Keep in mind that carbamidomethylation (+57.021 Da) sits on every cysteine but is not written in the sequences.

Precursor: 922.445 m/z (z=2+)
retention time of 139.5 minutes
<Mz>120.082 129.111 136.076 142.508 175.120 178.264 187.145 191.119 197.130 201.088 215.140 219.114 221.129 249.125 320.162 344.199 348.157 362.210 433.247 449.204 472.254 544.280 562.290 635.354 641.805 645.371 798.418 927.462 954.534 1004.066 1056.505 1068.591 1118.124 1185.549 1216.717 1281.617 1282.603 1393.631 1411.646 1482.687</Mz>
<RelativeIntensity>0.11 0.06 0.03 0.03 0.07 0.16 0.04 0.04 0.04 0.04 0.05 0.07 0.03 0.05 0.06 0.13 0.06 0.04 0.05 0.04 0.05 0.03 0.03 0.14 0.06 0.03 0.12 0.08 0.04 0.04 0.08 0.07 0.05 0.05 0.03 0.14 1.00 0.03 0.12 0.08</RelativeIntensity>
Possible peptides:
1. LTFAEPEQ[Deamidated]EYPSLYR: 0.99
PTMs: deamidation on Q8 | Molecular formula: C85H122N18O28 | Monoisotopic mass: 1842.8676 Da | Intensity explained: 80% | Species: Rhizobium etli | Order not shown by the fragments: L1-T2, P11-S12, L13-Y14
Ions assigned:
mz,ion
1282.60,y10
635.35,y5
344.20,b3-H2O
798.42,y6
1411.65,y11
120.08,imm(F)
1056.51,y8
1482.69,y12
927.46,y7
219.11,internal FA
175.12,y1
320.16,internal TFA
348.16,internal FAE
641.81,y10^2
433.25,b4
215.14,b2
249.13,internal TF
1185.55,y9
449.20,internal TFAE
197.13,b2-H2O
201.09,internal AE
187.15,a2
362.21,b3
191.12,internal FA-CO
136.08,imm(Y)
221.13,internal TF-CO
544.28,b5-H2O
1393.63,b12
562.29,b5

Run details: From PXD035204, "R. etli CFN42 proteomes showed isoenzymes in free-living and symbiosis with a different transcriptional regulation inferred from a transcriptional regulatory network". The sample material stems from Rhizobium etli CFN 42. Experimental condition: strain: CFN42; material: bacteroids from root nodules; setting: symbiosis with Phaseolus vulgaris; time: 18 days post-inoculation. Proteolysis was carried out with trypsin. MS/MS on LTQ, fragmentation by HCD.